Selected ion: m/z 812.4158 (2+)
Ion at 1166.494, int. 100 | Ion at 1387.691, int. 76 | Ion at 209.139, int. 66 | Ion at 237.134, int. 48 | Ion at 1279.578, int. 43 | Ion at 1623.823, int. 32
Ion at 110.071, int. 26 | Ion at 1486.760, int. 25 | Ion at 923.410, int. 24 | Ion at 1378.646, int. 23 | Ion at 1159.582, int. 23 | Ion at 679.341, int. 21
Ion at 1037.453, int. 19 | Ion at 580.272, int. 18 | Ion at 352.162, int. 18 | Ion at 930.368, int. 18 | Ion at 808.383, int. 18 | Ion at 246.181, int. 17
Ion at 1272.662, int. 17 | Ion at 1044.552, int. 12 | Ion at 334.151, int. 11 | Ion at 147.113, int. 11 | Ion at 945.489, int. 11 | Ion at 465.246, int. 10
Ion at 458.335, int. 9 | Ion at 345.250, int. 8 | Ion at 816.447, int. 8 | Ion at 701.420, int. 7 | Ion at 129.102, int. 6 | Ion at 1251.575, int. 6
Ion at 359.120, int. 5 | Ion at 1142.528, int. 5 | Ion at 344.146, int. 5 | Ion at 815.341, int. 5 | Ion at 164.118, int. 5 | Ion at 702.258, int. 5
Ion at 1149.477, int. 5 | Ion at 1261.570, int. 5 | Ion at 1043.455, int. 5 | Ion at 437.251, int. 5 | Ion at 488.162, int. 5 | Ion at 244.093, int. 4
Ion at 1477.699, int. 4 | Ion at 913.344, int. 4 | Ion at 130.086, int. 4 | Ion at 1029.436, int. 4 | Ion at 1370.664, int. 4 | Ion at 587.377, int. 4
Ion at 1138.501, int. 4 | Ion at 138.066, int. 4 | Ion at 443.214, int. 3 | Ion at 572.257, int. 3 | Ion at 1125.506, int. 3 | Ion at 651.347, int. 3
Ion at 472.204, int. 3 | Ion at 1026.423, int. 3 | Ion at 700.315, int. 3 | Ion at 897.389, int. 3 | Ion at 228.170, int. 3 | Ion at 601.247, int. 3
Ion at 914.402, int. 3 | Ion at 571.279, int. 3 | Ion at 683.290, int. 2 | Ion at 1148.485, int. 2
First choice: HVDIDVEDNELVVK (confidence 99%)
Modifications: none
Molecular formula: C70H114N18O26
Explained intensity: 90%
Backbone bonds with an ion: 13 of 13
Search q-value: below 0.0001
Ion assignments: 110.071 (immonium H) | 129.102 (y1-H2O) | 130.086 (y1-NH3) | 147.113 (y1) | 209.139 (a2) | 228.170 (y2-H2O) | 237.134 (b2) | 244.093 (internal-NE) | 246.181 (y2) | 334.151 (b3-H2O) | 344.146 (internal-DID) | 345.250 (y3) | 352.162 (b3) | 359.120 (internal-EDN) | 437.251 (a4) | 443.214 (internal-VDID) | 458.335 (y4) | 465.246 (b4) | 472.204 (internal-DNEL) | 488.162 (internal-EDNE) | 580.272 (b5) | 587.377 (y5) | 651.347 (a6) | 679.341 (b6) | 701.420 (y6) | 808.383 (b7) | 816.447 (y7) | 923.410 (b8) | 945.489 (y8) | 1037.453 (b9) | 1044.552 (y9) | 1138.501 (a10) | 1148.485 (b10-H2O) | 1149.477 (b10-NH3) | 1159.582 (y10) | 1166.494 (b10) | 1261.570 (b11-H2O) | 1272.662 (y11) | 1279.578 (b11) | 1370.664 (y12-NH3) | 1378.646 (b12) | 1387.691 (y12) | 1486.760 (y13) | 1623.823 (prec)

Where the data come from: In terms of species, the sample is from Staphylococcus aureus. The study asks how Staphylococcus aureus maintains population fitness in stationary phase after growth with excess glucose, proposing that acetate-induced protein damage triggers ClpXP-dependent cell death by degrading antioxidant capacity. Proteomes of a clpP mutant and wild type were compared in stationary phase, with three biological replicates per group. Enzyme used for proteolysis: trypsin. The mass spectrometer was Orbitrap Fusion Lumos.